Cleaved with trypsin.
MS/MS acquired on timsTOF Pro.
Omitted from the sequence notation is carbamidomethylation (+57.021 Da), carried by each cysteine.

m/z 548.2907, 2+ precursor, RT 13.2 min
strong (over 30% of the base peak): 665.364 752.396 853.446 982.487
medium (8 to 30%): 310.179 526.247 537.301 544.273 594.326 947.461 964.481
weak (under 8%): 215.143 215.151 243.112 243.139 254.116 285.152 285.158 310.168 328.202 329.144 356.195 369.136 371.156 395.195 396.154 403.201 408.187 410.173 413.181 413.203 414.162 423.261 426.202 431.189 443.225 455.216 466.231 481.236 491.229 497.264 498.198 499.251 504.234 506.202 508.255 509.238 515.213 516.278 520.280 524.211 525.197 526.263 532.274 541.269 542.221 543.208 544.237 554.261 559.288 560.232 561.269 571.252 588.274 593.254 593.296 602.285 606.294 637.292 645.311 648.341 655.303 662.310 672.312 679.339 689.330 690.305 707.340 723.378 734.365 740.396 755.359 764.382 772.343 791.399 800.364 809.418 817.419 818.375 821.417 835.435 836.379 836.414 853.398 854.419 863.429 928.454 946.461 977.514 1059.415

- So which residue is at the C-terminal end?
  Lysine, K.

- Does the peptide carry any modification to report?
  None.

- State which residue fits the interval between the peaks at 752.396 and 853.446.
  For a gap of 101.050, the match is threonine (T), with residue mass 101.048.

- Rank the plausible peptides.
  LETSAGNLYK, probability 99%

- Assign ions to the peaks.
  853.446 y8, 752.396 y7, 665.364 y6, 982.487 y9, 594.326 y5, 964.481 y9-H2O, 310.179 y2, 537.301 y4, 215.143 a2, 835.435 y8-H2O, 655.303 b7-H2O, 836.414 y8-NH3, 520.280 y4-NH3, 356.195 internal AGNL, 423.261 y3, 285.158 internal GNL, 541.269 b6-H2O, 648.341 y6-NH3, 243.112 internal AGN, 413.203 b4-H2O

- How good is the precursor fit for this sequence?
  Expected m/z 548.2877; deviation +5.5 ppm.